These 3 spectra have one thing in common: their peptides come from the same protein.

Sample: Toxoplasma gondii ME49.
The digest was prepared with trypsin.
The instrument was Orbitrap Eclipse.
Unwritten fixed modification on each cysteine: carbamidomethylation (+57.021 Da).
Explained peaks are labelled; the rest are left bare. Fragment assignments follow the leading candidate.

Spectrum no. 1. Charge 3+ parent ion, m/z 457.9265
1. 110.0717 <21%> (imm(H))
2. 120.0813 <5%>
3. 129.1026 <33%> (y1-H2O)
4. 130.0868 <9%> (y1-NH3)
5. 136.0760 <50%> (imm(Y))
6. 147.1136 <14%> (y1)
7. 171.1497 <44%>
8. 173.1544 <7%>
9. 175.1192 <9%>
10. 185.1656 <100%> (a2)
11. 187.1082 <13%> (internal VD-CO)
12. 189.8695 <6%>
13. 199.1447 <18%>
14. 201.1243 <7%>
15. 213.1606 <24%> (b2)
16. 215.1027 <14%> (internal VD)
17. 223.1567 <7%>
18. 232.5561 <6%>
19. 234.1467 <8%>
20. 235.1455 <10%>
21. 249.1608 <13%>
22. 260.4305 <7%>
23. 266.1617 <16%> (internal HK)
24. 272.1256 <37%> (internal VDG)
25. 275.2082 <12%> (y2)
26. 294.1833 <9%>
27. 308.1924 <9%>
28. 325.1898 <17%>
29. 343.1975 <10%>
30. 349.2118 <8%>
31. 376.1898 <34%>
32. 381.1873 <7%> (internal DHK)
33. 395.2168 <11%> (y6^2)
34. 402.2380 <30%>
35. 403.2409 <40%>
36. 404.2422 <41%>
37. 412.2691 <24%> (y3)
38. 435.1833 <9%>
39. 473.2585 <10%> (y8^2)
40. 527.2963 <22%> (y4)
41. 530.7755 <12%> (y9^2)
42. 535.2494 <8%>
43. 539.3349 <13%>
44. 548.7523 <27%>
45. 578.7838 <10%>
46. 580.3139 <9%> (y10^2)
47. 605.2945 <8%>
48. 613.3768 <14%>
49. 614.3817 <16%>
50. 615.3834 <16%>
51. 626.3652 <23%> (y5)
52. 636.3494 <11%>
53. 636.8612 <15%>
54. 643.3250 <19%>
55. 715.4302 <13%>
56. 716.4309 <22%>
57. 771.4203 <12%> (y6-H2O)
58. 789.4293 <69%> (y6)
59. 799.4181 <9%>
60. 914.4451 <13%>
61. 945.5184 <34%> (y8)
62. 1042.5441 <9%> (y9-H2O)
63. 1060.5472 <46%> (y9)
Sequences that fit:
* VLVDGVYVDHKK: 99%

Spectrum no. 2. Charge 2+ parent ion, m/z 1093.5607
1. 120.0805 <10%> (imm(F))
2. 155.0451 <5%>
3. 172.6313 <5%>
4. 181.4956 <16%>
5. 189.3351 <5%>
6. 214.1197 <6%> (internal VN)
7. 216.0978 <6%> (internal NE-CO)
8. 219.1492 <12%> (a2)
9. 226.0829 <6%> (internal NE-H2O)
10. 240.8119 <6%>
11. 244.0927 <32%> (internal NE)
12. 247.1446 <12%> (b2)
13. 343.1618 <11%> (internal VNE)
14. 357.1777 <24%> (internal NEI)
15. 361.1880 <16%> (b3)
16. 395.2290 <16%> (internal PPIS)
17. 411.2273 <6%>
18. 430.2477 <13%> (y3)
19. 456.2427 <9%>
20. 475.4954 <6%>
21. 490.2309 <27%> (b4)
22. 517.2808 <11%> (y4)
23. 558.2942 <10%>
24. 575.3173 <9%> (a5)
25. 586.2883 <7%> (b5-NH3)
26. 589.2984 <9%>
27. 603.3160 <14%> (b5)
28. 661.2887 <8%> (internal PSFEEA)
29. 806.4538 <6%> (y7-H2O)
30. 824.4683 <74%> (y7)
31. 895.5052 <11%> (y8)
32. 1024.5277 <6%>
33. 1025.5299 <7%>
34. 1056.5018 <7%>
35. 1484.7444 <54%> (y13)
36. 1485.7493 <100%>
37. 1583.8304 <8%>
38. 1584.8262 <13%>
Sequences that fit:
* FVNEIVPSFEEAPPISPWK: 99%

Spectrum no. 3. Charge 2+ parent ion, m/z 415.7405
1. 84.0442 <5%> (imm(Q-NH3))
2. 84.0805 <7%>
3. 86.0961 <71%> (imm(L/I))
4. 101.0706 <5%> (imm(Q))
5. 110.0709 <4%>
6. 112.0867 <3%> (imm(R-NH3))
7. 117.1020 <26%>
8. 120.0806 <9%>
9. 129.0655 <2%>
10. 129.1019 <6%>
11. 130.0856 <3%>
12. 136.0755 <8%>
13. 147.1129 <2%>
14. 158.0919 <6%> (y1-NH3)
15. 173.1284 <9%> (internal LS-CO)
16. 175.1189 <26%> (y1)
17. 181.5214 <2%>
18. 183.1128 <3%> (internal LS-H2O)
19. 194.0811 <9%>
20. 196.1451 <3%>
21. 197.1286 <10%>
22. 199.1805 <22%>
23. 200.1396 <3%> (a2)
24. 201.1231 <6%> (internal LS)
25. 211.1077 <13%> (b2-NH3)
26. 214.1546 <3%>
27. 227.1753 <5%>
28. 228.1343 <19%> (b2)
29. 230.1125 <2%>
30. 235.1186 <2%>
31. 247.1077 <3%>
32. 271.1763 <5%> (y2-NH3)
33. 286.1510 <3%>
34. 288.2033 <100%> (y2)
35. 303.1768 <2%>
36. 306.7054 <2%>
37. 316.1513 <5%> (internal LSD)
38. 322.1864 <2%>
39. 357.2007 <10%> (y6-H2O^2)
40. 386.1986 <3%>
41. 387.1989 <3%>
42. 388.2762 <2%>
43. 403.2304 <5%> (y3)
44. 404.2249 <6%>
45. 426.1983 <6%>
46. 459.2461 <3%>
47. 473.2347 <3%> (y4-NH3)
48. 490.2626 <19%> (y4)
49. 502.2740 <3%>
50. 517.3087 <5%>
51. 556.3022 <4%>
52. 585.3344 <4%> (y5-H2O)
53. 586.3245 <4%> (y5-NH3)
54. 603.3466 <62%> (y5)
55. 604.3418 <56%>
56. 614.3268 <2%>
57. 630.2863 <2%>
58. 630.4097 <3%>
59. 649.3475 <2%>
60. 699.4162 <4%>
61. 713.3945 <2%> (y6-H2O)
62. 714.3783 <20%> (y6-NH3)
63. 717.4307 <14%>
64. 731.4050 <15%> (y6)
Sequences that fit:
* VQLSDLR: 99%

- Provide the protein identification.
  Transcription elongation factor SPT6 (SPT6, S8ESH5).